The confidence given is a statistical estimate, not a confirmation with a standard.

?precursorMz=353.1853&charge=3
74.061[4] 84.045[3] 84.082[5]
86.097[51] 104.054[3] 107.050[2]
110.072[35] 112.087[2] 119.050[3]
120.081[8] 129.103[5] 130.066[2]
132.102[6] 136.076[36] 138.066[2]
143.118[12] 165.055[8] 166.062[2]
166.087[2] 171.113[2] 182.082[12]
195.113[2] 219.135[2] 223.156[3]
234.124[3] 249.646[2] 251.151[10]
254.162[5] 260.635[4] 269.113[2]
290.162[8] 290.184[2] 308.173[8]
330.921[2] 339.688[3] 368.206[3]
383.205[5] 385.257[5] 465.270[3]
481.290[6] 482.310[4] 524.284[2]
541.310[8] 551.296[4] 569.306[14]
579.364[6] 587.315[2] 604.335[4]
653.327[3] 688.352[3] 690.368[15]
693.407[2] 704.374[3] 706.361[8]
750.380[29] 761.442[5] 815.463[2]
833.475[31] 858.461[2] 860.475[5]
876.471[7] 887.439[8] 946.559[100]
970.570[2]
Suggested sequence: GLHPERVSY
Estimated confidence: almost certain, 99%
PTMs: none
Monoisotopic mass: 1056.5352 Da
Explained intensity: 49%
Bond coverage: 7 of 8
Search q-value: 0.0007
Species: Homo sapiens
Measured neutral mass: 1056.534 Da
Order not fixed by the main ion series: G1-L2
Marked peaks:
immonium L/I: 86.097
immonium Y: 136.076
immonium H: 110.072
y6: 750.380
b6: 690.368
internal PERVS: 569.306
a2: 143.118
y1: 182.082
internal LH: 251.151
b3: 308.173
b3-H2O: 290.162
y7: 887.439
b8: 876.471
internal PER: 383.205
immonium E-H2O: 84.045
internal LH-CO: 223.156
y5: 653.327
y4: 524.284
y2: 269.113
b2: 171.113
b8-H2O: 858.461
immonium R-NH3: 112.087
Likely also present: IPRNPPPRL [z=3] - y1 132.102, y3 385.257, b4 481.290, y4 482.310, y5 579.364, y6 693.407, y8 946.559

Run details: The origin of the sample is Homo sapiens. The sample: material: ovarian tumor tissue; clinical group: high-grade serous ovarian carcinoma; extract: MHC class I immunoprecipitated peptides (W6/32). No digest: the peptides were measured without adding a protease. The spectra were recorded on Q Exactive HF.